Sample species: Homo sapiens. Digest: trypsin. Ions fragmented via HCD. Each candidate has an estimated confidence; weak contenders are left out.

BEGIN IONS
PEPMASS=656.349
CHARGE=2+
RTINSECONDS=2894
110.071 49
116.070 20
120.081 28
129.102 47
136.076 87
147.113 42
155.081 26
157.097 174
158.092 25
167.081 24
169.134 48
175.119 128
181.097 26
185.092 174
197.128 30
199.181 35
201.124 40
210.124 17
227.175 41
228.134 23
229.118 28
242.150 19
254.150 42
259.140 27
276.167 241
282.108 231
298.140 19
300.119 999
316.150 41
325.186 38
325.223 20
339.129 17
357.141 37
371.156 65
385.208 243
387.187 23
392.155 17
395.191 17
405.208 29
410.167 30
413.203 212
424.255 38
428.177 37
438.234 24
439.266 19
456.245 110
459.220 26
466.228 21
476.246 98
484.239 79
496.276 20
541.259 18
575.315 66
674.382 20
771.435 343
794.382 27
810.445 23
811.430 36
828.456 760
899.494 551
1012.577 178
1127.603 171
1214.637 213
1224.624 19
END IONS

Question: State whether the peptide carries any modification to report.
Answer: None.

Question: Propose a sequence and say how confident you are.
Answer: PSDLAGPVVAETR (confidence 0.99)

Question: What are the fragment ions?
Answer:
| m/z | ion |
|---|---|
| 175.119 | y1 |
| 276.167 | y2 |
| 405.208 | y3 |
| 476.246 | y4 |
| 575.315 | y5 |
| 674.382 | y6 |
| 771.435 | y7 |
| 828.456 | y8 |
| 899.494 | y9 |
| 1012.577 | y10 |
| 1127.603 | y11 |
| 1214.637 | y12 |
| 185.092 | b2 |
| 300.119 | b3 |
| 413.203 | b4 |
| 484.239 | b5 |
| 541.259 | b6 |
| 158.092 | y1-NH3 |
| 259.140 | y2-NH3 |
| 459.220 | y4-NH3 |
| 810.445 | y8-H2O |
| 811.430 | y8-NH3 |
| 167.081 | b2-H2O |
| 282.108 | b3-H2O |
| 395.191 | b4-H2O |
| 466.228 | b5-H2O |
| 157.097 | a2 |
| 385.208 | a4 |
| 456.245 | a5 |
| 155.081 | GP internal |
| 169.134 | PV-CO internal |
| 197.128 | PV internal |
| 201.124 | DL-CO internal |
| 229.118 | DL internal |
| 242.150 | LAG internal |
| 254.150 | GPV internal |
| 298.140 | SDL-H2O internal |
| 316.150 | SDL internal |
| 325.186 | AGPV internal |
| 387.187 | SDLA internal |
| 496.276 | PVVAE internal |

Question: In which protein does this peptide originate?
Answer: Myomesin-1 (MYOM1, P52179), residues 1126 to 1138.

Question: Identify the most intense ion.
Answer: It is b3 at m/z 300.119: the first 3 residues (PSD), charge 1+.